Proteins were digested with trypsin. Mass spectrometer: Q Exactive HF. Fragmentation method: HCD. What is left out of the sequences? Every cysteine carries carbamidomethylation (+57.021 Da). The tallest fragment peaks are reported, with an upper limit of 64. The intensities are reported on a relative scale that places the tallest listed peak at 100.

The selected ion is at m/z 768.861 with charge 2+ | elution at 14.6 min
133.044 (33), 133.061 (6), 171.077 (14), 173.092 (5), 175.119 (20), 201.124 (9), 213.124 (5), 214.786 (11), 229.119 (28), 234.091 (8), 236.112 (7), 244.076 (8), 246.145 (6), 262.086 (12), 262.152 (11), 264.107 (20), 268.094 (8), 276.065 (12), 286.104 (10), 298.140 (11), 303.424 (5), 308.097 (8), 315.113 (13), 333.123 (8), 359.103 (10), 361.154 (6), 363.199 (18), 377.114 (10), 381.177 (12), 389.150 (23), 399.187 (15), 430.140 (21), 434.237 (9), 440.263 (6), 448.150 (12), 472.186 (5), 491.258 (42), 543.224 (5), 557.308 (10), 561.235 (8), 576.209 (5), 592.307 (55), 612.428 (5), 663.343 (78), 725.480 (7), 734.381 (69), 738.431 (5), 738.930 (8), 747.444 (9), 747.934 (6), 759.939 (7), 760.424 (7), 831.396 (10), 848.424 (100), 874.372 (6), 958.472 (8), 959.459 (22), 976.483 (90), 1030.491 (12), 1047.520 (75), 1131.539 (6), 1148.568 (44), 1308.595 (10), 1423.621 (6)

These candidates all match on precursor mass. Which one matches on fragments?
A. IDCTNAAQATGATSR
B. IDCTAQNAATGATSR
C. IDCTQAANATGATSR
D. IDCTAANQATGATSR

Chosen: B (IDCTAQNAATGATSR).

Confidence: very high, 99%
Peak identities: y9 (848.424); y10 (976.483); y7 (663.343); y11 (1047.520); y8 (734.381); y6 (592.307); y12 (1148.568); y5 (491.258); immonium C(cam) (133.044); b2 (229.119); b3 (389.150); y10-NH3 (959.459); y1 (175.119); y3 (363.199); int. CTA-H2O (315.113); y11-NH3 (1030.491); int. DC (276.065); int. CT (262.086); int. DCTA (448.150); y2 (262.152); int. DCT-H2O (359.103); y13 (1308.595); int. DCT (377.114); y9-NH3 (831.396); y4 (434.237); a2 (201.124); int. CT-CO (234.091); int. CT-H2O (244.076); y10-H2O (958.472); int. CTA (333.123); b5 (561.235); y14 (1423.621); y12-NH3 (1131.539); b8 (874.372); a3 (361.154); b4-H2O (472.186); int. TA (173.092); b5-H2O (543.224)